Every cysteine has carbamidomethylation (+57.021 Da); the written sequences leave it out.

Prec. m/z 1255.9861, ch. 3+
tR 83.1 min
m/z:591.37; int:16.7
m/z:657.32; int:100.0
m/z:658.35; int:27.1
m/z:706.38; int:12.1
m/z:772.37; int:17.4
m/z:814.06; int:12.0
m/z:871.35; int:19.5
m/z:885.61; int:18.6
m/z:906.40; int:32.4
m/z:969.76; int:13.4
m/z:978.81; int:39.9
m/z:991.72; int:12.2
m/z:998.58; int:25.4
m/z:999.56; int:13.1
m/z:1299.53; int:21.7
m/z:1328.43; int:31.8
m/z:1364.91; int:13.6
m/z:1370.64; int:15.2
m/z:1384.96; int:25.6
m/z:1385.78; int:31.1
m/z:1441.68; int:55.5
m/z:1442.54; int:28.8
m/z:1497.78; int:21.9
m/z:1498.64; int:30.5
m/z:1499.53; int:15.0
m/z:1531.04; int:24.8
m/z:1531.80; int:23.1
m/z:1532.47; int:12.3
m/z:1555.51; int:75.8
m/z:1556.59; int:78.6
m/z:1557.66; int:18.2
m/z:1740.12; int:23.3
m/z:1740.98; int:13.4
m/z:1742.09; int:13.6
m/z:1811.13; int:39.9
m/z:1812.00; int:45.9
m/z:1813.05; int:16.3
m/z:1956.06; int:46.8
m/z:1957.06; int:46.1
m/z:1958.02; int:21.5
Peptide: VHQILDNKPGYVYVLAPNSTSENDIILDPQVDAK [probable]
Chemical formula: C168H265N43O55
Calculated monoisotopic mass: 3764.9261 Da
Matched intensity: 69%
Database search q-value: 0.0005
From protein: Lipoprotein (mhp377, Q600S7)
Protein's organism: Mesomycoplasma hyopneumoniae
Neutral mass: 3764.936 Da
Residues the ladder does not order: V1-L5, N7-V12, Y13-V14, P17-D24, P29-K34
Peak identities: 591.37 [b5], 657.32 [y6], 658.35 [y6 isotope], 706.38 [b6], 772.37 [y7], 814.06 [b14++], 885.61 [y8], 906.40 [b16++], 969.76 [y18-H2O++], 978.81 [y18++], 998.58 [y9], 999.56 [y9 isotope], 1328.43 [b24++], 1364.91 [b12], 1384.96 [b25++], 1441.68 [b26++], 1497.78 [b27++], 1531.04 [y28++], 1555.51 [b28++], 1740.12 [b15], 1740.98 [b15 isotope], 1811.13 [b16], 1812.00 [b16 isotope], 1956.06 [y18], 1957.06 [y18 isotope]

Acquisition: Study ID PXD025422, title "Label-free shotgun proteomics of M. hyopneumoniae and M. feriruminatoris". Species in the dataset: Mesomycoplasma hyopneumoniae 232 and Mycoplasma feriruminatoris. Sample details: strain: 232; material: cells; medium: Hayflick medium without glucose with 0.5% sodium pyruvate; time: 48 h growth. Digestion was done with trypsin. Tandem mass spectra were obtained on LTQ Orbitrap Velos by means of CID fragmentation. Fragment masses are of low resolution, good to about 0.5 m/z.